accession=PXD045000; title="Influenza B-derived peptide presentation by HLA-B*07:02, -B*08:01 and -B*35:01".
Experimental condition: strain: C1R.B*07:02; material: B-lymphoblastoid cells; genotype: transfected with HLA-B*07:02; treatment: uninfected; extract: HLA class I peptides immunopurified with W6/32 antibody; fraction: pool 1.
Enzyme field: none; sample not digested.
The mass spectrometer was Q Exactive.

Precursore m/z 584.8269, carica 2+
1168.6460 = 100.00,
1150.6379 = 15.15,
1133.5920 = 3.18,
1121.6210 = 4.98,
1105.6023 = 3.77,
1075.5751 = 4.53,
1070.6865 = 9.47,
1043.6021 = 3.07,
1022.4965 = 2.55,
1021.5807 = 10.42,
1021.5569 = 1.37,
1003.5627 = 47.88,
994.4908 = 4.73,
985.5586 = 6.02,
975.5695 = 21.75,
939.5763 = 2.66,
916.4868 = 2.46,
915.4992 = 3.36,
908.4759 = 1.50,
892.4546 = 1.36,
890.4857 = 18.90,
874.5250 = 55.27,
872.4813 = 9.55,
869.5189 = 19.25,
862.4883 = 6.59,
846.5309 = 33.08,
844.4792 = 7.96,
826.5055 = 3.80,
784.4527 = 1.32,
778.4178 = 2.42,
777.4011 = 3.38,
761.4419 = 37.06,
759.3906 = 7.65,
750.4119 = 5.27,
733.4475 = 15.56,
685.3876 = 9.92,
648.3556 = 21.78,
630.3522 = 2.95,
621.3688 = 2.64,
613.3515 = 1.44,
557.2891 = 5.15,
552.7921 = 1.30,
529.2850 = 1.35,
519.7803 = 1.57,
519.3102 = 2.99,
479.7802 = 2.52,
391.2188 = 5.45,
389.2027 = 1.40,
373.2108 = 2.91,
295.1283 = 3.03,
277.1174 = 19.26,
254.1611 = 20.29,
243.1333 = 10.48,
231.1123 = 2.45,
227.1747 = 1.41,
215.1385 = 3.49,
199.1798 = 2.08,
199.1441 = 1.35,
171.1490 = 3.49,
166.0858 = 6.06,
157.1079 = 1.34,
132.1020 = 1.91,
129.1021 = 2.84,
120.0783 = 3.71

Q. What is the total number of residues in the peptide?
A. Number of residues: 9.

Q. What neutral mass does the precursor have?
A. Neutral mass: 1167.639 Da; formula: (m/z − 1.00728) × 2.

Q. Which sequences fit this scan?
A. RPHKEILEF (confidence 99%)

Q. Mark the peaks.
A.
- immonium F, 120.08
- y(1), 166.09
- b(2), 254.16
- y(2)-H2O, 277.12
- y(2), 295.13
- b(3)-H2O, 373.21
- b(3), 391.22
- b(4), 519.31
- b(5)-H2O, 630.35
- b(5), 648.36
- a(6), 733.45
- b(6), 761.44
- a(7), 846.53
- b(7), 874.53
- y(7), 915.50
- a(8), 975.57
- b(8)-H2O, 985.56
- b(8), 1003.56
- precursor, 1168.65

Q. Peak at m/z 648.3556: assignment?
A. m/z 648.3556 is labelled b(5), which refers to the first 5 residues (RPHKE), charge 1+.

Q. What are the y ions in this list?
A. y1, y2 and y7.

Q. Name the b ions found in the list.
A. b2, b3, b4, b5, b6, b7 and b8.

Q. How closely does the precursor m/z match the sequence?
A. Calc. m/z 584.8273, error -0.7 ppm.